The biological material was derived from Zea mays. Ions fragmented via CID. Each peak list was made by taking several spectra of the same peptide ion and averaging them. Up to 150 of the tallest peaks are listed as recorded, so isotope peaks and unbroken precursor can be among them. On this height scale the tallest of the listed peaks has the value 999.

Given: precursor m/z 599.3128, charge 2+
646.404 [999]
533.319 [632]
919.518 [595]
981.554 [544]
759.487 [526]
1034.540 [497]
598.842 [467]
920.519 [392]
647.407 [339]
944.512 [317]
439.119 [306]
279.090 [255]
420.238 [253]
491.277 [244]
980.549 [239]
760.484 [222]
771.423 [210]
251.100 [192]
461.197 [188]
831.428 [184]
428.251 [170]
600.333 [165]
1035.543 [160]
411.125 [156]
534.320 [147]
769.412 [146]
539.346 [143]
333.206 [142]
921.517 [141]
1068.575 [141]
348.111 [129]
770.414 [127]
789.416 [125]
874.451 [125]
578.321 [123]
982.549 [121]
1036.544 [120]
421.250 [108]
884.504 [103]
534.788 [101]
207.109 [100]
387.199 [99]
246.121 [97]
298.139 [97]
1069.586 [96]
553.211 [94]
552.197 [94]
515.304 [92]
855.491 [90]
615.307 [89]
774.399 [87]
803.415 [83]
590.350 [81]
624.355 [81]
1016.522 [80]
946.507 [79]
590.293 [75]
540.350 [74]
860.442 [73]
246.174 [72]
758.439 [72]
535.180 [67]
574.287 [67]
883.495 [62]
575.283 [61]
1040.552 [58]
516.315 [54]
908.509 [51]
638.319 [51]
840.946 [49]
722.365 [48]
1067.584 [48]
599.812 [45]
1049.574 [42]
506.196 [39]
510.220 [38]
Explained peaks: 246.174 y2 +VK, 333.206 y3 +S, 420.238 y4 +S, 533.319 y5 +L, 646.404 y6 +I, 759.487 y7 +L, 919.518 y8 +C(cam), 1034.540 y9 +D, 279.090 b2 +YD, 439.119 b3 +C(cam), 552.197 b4 +L, 515.304 y5-H2O, 1016.522 y9-H2O, 251.100 a2, 411.125 a3, 590.293 prec-H2O++, 387.199 C(cam)LI internal, 421.250 y4 isotope, 516.315 y5-H2O isotope, 534.320 y5 isotope, 647.407 y6 isotope, 760.484 y7 isotope, 920.519 y8 isotope, 921.517 y8 2nd isotope, 1035.543 y9 isotope, 1036.544 y9 2nd isotope
Hits:
1) YDC(cam)LILSSVK (prob. 99%)
Formula: C53H88N12O17S
Theoretical neutral mass: 1196.6111 Da
Share of listed intensity explained: 52%
Backbone bonds with an ion: 8 of 9